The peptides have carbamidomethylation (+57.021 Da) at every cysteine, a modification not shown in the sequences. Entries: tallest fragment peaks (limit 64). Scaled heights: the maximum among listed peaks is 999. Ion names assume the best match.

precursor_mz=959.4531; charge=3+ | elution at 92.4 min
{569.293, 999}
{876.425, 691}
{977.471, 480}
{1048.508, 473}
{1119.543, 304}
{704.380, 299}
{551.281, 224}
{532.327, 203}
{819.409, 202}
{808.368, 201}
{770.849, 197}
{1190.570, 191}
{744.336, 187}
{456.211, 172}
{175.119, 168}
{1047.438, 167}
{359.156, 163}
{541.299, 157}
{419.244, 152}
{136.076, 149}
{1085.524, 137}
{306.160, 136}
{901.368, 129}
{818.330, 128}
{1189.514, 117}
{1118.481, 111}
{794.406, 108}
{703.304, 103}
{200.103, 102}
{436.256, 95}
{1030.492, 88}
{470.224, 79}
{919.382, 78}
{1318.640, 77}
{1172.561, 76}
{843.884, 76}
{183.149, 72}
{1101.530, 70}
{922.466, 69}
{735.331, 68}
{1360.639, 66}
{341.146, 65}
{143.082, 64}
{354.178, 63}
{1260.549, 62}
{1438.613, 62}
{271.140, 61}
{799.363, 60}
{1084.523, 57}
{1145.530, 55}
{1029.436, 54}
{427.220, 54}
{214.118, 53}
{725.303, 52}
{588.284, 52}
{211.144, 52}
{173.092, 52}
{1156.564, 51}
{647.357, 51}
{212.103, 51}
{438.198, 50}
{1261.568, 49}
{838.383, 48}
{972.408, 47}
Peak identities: 569.293 -> b6; 876.425 -> y8; 977.471 -> y9; 1048.508 -> y10; 1119.543 -> y11; 704.380 -> y6; 551.281 -> b6-H2O; 532.327 -> y4; 819.409 -> y7; 1190.570 -> y12; 456.211 -> b5; 175.119 -> y1; 359.156 -> b4; 541.299 -> a6; 419.244 -> y3; 136.076 -> Imm-Y; 1085.524 -> b12; 306.160 -> y2; 794.406 -> b9; 200.103 -> int AGA; 436.256 -> int PIPGA; 1030.492 -> y10-H2O; 1318.640 -> y14; 1172.561 -> y12-H2O; 183.149 -> int PI-CO; 1101.530 -> y11-H2O; 922.466 -> b11; 1360.639 -> y29++; 341.146 -> b4-H2O; 143.082 -> int AA; 354.178 -> int PGAGA; 271.140 -> int AGAA; 1145.530 -> y25-H2O++; 214.118 -> int AAA; 211.144 -> int PI; 173.092 -> int TA; 1156.564 -> b13; 647.357 -> y5; 438.198 -> b5-H2O
Candidate peptides:
1) VGDSPIPGAGAYADDTAGAAAATGN(+0.98)GDILMR (99%)
Modifications: deamidation on N25; Molecular formula: C120H190N34O46S; Calculated mass: 2875.3294 Da; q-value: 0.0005; Measured neutral mass: 2875.337 Da; Order not shown by the fragments: V1-G2, D3-S4, P7-A9, G10-A11, D14-A17, G18-A19

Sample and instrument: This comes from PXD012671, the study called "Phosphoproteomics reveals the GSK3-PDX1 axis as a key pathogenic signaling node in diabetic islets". The study covers Homo sapiens and Mus musculus. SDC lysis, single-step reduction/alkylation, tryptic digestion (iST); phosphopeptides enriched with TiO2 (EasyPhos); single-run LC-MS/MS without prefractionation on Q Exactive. Sample conditions: material: pancreatic islets. Digestion enzyme: trypsin. Spectra were recorded on Q Exactive using HCD fragmentation.